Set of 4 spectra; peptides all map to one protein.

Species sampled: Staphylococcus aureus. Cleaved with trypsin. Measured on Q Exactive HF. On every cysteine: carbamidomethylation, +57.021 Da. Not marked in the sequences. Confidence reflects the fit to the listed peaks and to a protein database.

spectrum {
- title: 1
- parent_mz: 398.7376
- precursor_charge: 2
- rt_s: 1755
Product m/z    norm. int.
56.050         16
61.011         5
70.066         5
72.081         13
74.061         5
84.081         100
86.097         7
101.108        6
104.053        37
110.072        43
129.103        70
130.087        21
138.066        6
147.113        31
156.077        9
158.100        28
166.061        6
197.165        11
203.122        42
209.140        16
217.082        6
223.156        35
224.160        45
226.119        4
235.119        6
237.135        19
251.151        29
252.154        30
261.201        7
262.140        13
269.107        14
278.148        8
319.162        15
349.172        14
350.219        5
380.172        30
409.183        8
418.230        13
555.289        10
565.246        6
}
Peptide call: KIHVGDK
Confidence: near certain, 99%
Ions assigned:
  147.113 y1
  262.140 y2
  319.162 y3
  418.230 y4
  555.289 y5
  278.148 y5++
  129.103 y1-H2O
  130.087 y1-NH3
  101.108 a1
  350.219 IHV internal
  409.183 HVGD internal
  72.081 immonium V
  84.081 immonium K-NH3
  86.097 immonium L/I
  110.072 immonium H

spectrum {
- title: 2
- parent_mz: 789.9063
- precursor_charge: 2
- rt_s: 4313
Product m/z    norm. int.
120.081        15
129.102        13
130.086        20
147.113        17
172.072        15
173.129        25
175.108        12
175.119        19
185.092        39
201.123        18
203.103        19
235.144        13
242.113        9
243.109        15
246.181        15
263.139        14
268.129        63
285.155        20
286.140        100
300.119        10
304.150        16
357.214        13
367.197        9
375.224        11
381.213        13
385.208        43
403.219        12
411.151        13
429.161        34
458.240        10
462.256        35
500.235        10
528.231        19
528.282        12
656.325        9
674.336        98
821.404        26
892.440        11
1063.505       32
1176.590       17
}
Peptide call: TTTVIGNAFPDSEVK
Confidence: near certain, 99%
Ions assigned:
  147.113 y1
  246.181 y2
  375.224 y3
  462.256 y4
  674.336 y6
  821.404 y7
  892.440 y8
  1063.505 y10
  1176.590 y11
  203.103 b2
  304.150 b3
  403.219 b4
  129.102 y1-H2O
  130.086 y1-NH3
  357.214 y3-H2O
  656.325 y6-H2O
  185.092 b2-H2O
  286.140 b3-H2O
  385.208 b4-H2O
  175.108 a2
  172.072 GN internal
  173.129 TV-CO internal
  201.123 TV internal
  243.109 GNA internal
  285.155 IGN internal
  300.119 PDS internal
  429.161 PDSE internal
  528.231 PDSEV internal
  120.081 immonium F

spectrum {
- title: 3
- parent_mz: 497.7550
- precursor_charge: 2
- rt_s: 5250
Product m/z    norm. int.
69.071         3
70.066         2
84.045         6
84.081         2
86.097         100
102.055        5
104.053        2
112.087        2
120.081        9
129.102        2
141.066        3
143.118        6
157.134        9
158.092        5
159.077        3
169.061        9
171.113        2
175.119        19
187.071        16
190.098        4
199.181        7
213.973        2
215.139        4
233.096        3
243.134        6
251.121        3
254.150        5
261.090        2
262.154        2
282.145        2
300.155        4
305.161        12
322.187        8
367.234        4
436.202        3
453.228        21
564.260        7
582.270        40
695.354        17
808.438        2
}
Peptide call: EGLIEMFR
Confidence: near certain, 99%
Ions assigned:
  175.119 y1
  322.187 y2
  453.228 y3
  582.270 y4
  695.354 y5
  808.438 y6
  187.071 b2
  300.155 b3
  158.092 y1-NH3
  305.161 y2-NH3
  436.202 y3-NH3
  564.260 y4-H2O
  169.061 b2-H2O
  282.145 b3-H2O
  102.055 a1
  159.077 a2
  143.118 GL-CO internal
  171.113 GL internal
  215.139 IE-CO internal
  233.096 EM-CO internal
  243.134 IE internal
  261.090 EM internal
  84.045 immonium E-H2O
  86.097 immonium L/I
  104.053 immonium M
  112.087 immonium R-NH3
  120.081 immonium F

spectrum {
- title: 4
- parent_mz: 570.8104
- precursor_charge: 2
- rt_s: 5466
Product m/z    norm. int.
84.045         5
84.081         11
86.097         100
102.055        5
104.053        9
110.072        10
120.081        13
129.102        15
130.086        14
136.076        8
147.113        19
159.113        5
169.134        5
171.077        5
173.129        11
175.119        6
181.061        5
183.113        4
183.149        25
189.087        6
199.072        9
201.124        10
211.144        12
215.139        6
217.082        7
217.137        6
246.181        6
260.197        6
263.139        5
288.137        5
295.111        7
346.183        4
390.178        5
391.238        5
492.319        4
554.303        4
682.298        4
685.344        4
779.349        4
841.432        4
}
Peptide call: ISVGVMYMLK
Confidence: near certain, 99%
Ions assigned:
  147.113 y1
  260.197 y2
  391.238 y3
  554.303 y4
  685.344 y5
  841.432 y7
  201.124 b2
  129.102 y1-H2O
  130.086 y1-NH3
  183.113 b2-H2O
  173.129 a2
  288.137 GVM internal
  295.111 MY internal
  84.081 immonium K-NH3
  86.097 immonium L/I
  104.053 immonium M
  136.076 immonium Y

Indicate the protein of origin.
DNA-directed RNA polymerase subunit beta (rpoB, Q932F8).

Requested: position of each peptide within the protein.
EGLIEMFR (43-50), TTTVIGNAFPDSEVK (359-373), KIHVGDK (918-924), ISVGVMYMLK (1030-1039).

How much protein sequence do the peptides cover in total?
The sequence coverage is 40 of 1183 residues, equal to 3%.